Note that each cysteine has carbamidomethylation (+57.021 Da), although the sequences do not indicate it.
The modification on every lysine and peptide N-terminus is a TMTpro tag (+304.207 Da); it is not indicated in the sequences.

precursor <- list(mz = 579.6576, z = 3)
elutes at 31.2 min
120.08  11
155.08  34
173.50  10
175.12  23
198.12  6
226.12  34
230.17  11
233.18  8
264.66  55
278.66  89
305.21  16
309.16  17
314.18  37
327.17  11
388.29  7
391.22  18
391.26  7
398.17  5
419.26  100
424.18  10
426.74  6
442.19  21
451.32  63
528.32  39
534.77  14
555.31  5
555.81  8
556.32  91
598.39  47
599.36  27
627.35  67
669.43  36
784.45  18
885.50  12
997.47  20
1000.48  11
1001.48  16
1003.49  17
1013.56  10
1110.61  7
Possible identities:
#1 NHAPGATDAFK: very high, 99%
Elemental formula: C65[13C]14H123N17[15N]4O22
Mass error: +0.4 ppm
Matched intensity: 79%
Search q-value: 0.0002
Ion assignments: [(120.08, "imm F"), (155.08, "int(PG)"), (226.12, "int(APG)"), (278.66, "b2++"), (305.21, "tag ion"), (314.18, "b3++"), (327.17, "int(PGAT)"), (391.22, "b5++"), (391.26, "a1+"), (419.26, "b1+"), (426.74, "b6++"), (442.19, "int(PGATD)"), (451.32, "y1+"), (528.32, "a2+"), (534.77, "b8++"), (555.81, "y8++"), (556.32, "b2+"), (598.39, "y2+"), (599.36, "a3+"), (627.35, "b3+"), (669.43, "y3+"), (784.45, "y4+"), (885.50, "y5+"), (1013.56, "y7+"), (1110.61, "y8+")]

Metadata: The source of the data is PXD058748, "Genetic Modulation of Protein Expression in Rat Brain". This sample is of Rattus norvegicus origin. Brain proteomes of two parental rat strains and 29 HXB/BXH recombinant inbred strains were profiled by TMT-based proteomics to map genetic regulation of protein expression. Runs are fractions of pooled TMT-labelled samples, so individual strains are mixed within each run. Experimental condition: material: whole brain. enzyme=trypsin. Instrument: Orbitrap Fusion; fragmentation: HCD.